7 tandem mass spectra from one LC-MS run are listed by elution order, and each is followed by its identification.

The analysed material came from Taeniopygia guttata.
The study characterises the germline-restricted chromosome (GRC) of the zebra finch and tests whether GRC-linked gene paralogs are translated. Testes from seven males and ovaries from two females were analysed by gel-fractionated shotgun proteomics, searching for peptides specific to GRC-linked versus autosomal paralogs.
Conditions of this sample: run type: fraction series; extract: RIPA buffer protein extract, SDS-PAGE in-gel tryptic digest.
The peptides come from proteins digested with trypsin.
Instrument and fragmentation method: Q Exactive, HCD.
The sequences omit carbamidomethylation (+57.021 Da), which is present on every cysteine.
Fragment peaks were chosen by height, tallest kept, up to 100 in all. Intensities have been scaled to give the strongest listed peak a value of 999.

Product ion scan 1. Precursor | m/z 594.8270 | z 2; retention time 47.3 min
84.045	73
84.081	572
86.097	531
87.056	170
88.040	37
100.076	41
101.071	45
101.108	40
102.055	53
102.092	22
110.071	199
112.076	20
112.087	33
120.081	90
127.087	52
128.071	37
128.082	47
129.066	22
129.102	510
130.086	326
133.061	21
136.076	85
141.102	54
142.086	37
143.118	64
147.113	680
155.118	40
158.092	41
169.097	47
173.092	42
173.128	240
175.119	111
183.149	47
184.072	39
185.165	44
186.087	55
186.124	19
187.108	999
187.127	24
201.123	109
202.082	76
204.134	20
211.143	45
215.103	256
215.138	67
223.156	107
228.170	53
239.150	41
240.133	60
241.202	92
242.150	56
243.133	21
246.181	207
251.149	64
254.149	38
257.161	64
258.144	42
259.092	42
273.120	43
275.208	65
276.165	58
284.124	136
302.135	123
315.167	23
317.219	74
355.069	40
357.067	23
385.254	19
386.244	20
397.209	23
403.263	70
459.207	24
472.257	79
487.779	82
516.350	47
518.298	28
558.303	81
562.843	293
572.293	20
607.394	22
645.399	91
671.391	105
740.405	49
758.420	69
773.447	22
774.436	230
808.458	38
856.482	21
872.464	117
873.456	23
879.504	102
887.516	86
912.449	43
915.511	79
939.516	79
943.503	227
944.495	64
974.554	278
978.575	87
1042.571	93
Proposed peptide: DVSLEEIQKK (99%)
Error: -0.3 ppm | Share of listed intensity explained: 52% | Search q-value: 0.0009 | Precursor neutral mass: 1187.639 Da
Explained peaks: y1 +K = 147.11, y2 +K = 275.21, y3 +Q = 403.26, y4 +I = 516.35, y5 +E = 645.40, y6 +E = 774.44, y7 +L = 887.52, y8 +S = 974.55, y8 2+ = 487.78, b2 +DV = 215.10, b3 +S = 302.14, y1-H2O = 129.10, y1-NH3 = 130.09, y3-H2O = 385.25, y3-NH3 = 386.24, b3-H2O = 284.12, b4-H2O = 397.21, a1 = 88.04, a2 = 187.11, int. SLEE = 459.21, immonium E-H2O = 84.05, immonium K-NH3 = 84.08, immonium L/I = 86.10, immonium Q = 101.07, immonium K = 101.11, immonium E = 102.06

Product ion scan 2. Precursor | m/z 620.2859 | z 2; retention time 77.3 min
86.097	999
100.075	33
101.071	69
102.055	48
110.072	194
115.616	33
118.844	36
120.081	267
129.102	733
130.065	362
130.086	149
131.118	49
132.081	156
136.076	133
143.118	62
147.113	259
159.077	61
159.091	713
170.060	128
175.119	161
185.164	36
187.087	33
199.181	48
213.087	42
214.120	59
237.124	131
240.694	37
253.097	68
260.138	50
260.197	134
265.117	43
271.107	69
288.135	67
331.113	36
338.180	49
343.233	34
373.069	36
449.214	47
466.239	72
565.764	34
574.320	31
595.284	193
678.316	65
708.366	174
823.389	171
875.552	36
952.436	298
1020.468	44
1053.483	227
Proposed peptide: WTEDLEQYR (99%)
Error: +0.4 ppm | Share of listed intensity explained: 50% | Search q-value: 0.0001 | Precursor neutral mass: 1238.557 Da
Explained peaks: y1 +R = 175.12, y2 +Y = 338.18, y3 +Q = 466.24, y4 +E = 595.28, y5 +L = 708.37, y6 +D = 823.39, y7 +E = 952.44, y8 +T = 1053.48, b2 +WT = 288.14, y3-NH3 = 449.21, a2 = 260.14, immonium L/I = 86.10, immonium Q = 101.07, immonium E = 102.06, immonium Y = 136.08, immonium W = 159.09

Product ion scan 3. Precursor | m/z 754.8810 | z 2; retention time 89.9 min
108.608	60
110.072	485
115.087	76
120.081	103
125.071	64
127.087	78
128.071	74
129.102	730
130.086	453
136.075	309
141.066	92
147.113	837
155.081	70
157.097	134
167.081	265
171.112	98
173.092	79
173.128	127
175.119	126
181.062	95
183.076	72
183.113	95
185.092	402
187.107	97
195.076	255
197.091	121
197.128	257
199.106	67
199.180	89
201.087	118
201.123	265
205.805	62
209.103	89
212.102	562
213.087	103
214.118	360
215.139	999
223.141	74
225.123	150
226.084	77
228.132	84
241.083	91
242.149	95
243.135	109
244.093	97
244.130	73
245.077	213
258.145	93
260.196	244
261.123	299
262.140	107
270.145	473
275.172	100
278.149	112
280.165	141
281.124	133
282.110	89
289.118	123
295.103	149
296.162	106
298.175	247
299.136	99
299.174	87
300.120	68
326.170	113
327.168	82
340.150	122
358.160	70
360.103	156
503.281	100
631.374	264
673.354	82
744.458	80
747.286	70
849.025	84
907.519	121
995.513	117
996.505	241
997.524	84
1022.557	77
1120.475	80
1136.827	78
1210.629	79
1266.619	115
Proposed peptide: ELDEDYIKNELK (99%)
Error: +4.5 ppm | Share of listed intensity explained: 35% | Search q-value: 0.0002 | Precursor neutral mass: 1507.747 Da
Explained peaks: y1 +K = 147.11, y2 +L = 260.20, y4 +NE = 503.28, y5 +K = 631.37, y6 +I = 744.46, y7 +Y = 907.52, y8 +D = 1022.56, y10 +DE = 1266.62, b2 +EL = 243.14, b3 +D = 358.16, y1-H2O = 129.10, y1-NH3 = 130.09, b2-H2O = 225.12, b3-H2O = 340.15, b6-H2O = 747.29, a2 = 215.14, int. DED = 360.10, immonium Y = 136.08

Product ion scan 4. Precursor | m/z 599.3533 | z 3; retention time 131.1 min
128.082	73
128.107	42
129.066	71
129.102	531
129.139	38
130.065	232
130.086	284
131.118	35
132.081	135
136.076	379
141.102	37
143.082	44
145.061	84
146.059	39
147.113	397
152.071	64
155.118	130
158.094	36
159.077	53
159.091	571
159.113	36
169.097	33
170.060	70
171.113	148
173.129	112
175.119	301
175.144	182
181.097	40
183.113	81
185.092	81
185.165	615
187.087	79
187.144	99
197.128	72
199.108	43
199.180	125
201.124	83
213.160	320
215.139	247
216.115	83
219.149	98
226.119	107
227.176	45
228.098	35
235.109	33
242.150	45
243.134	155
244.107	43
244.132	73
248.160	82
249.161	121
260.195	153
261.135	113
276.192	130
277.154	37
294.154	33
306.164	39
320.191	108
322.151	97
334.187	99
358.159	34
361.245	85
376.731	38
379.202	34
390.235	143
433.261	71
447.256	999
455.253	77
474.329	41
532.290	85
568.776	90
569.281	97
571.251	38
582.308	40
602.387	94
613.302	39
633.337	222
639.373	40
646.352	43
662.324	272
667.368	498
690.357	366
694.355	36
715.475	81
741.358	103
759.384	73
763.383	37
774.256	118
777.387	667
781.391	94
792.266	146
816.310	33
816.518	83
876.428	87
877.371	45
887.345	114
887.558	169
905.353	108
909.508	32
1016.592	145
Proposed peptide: YLRPHLEATLQLTLK (99%)
Error: +1.4 ppm | Share of listed intensity explained: 26% | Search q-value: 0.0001 | Precursor neutral mass: 1795.038 Da
Explained peaks: y1 +K = 147.11, y2 +L = 260.20, y3 +T = 361.25, y4 +L = 474.33, y5 +Q = 602.39, y6 +L = 715.48, y7 +T = 816.52, y8 +A = 887.56, y9 +E = 1016.59, b2 +YL = 277.15, b3 +R = 433.26, b5 +PH = 667.37, b5 2+ = 334.19, b7 +LE = 909.51, b7 2+ = 455.25, y1-H2O = 129.10, y1-NH3 = 130.09, b9-H2O 2+ = 532.29, a2 = 249.16, a5 = 639.37, immonium Y = 136.08

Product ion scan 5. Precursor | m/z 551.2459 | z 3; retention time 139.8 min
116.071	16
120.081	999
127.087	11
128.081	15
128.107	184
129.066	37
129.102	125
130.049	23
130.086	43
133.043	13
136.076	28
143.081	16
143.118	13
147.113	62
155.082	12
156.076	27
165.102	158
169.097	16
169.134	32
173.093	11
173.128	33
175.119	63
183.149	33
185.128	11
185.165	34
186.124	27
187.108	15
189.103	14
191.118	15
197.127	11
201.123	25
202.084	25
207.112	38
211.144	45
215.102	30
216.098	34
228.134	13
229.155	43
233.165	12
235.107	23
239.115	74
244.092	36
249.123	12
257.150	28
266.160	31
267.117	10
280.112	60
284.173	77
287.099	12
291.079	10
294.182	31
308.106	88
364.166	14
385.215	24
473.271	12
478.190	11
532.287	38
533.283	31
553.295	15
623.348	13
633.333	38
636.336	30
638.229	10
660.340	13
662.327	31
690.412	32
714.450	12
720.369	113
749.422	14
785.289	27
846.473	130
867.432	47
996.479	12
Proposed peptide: FCFSNEFSTFTHK (99%)
Error: +1.3 ppm | Share of listed intensity explained: 58% | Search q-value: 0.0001 | Precursor neutral mass: 1650.716 Da
Explained peaks: y1 +K = 147.11, y2 +H = 284.17, y3 +T = 385.22, y4 +F = 532.29, y5 +T = 633.33, y6 +S = 720.37, y7 +F = 867.43, y8 +E = 996.48, b2 +FC = 308.11, b6 = 785.29, y1-H2O = 129.10, y1-NH3 = 130.09, y2-H2O = 266.16, b5-H2O = 638.23, a2 = 280.11, int. FS-CO = 207.11, int. NE-CO = 216.10, int. FS = 235.11, int. TH = 239.12, int. NE = 244.09, int. TF = 249.12, int. FSNE = 478.19, immonium F = 120.08, immonium C(cam) = 133.04

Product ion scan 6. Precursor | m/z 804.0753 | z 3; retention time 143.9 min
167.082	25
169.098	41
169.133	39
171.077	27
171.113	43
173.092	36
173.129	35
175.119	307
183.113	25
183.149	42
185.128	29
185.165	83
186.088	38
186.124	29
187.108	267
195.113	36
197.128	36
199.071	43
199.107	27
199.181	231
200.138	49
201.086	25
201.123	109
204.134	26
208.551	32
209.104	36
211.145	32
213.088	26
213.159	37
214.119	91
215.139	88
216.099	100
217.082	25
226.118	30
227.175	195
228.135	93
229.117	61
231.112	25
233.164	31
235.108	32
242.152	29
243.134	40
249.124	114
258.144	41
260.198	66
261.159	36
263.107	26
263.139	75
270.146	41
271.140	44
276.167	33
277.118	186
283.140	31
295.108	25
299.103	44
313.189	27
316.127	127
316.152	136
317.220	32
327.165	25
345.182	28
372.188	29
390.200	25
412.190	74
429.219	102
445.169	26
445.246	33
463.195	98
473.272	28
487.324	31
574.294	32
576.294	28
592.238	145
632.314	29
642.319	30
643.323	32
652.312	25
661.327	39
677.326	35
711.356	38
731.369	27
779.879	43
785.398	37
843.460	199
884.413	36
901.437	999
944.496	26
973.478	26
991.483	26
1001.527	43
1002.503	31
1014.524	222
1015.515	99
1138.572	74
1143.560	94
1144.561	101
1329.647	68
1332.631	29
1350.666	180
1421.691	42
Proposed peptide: SVELFYLHAPDHGTPVEETLR (99%)
Error: +3.1 ppm | Share of listed intensity explained: 22% | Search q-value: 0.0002 | Precursor neutral mass: 2409.204 Da
Explained peaks: y1 +R = 175.12, y7 = 843.46, y8 +T = 944.50, y9 +G = 1001.53, y10 +H = 1138.57, y12 +PD = 1350.67, y13 +A = 1421.69, y13 2+ = 711.36, y14 2+ +H = 779.88, y17 2+ +FYL = 991.48, b2 +SV = 187.11, b3 +E = 316.15, b5 +LF = 576.29, y3-H2O 2+ = 186.12, y12-H2O = 1332.63, b2-H2O = 169.10, int. ELF = 390.20
Looks chimeric with: FEWELPTEEAAQR, 2+, precursor 803.38. Ions: b2 = 277.12, b3 = 463.20, y5 = 574.29, b4 = 592.24, y8 = 901.44, y9 = 1014.52, y10 = 1143.56, y11 = 1329.65

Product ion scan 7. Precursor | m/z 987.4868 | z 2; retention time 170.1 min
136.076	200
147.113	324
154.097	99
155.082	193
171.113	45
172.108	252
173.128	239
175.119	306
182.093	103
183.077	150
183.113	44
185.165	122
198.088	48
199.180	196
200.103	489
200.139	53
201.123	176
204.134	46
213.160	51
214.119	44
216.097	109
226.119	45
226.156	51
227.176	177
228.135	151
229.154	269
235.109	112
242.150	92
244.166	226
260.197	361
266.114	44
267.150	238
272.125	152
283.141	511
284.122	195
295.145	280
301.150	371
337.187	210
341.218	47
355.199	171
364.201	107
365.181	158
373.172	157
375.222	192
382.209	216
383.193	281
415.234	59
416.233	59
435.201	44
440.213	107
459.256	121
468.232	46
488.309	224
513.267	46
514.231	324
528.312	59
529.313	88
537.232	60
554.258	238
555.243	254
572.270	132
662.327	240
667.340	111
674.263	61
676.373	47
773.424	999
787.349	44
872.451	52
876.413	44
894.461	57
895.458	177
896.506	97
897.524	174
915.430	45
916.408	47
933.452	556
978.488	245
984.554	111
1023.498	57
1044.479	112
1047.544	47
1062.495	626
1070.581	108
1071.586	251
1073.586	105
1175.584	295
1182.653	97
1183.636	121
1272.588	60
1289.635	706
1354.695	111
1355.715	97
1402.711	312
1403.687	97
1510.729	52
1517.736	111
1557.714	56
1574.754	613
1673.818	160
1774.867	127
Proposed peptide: QATVGDINIECPGMLDLK (99%)
Error: -0.4 ppm | Share of listed intensity explained: 66% | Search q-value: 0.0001 | Precursor neutral mass: 1972.959 Da
Explained peaks: y1 +K = 147.11, y2 +L = 260.20, y3 +D = 375.22, y4 +L = 488.31, y6 +GM = 676.37, y7 +P = 773.42, y8 +C = 933.45, y9 +E = 1062.50, y10 +I = 1175.58, y11 +N = 1289.64, y12 +I = 1402.71, y13 +D = 1517.74, y14 +G = 1574.75, y15 +V = 1673.82, y16 +T = 1774.87, b2 +QA = 200.10, b3 +T = 301.15, b6 +VGD = 572.27, y8-H2O = 915.43, y9-H2O = 1044.48, y11-NH3 = 1272.59, y14-NH3 = 1557.71, b2-H2O = 182.09, b2-NH3 = 183.08, b3-H2O = 283.14, b3-NH3 = 284.12, b4-H2O = 382.21, b4-NH3 = 383.19, b5-NH3 = 440.21, b6-H2O = 554.26, b6-NH3 = 555.24, b7-H2O = 667.34, b9-H2O = 894.46, b9-NH3 = 895.46, b10-H2O = 1023.50, a2 = 172.11, p-H2O 2+ = 978.49, int. PG = 155.08, int. TV-CO = 173.13, int. TV-H2O = 183.11, int. IN-CO = 200.14, int. TV = 201.12, int. IN = 228.14, int. VGD = 272.13, int. INI = 341.22, int. TVGD = 373.17, int. PGMLD = 514.23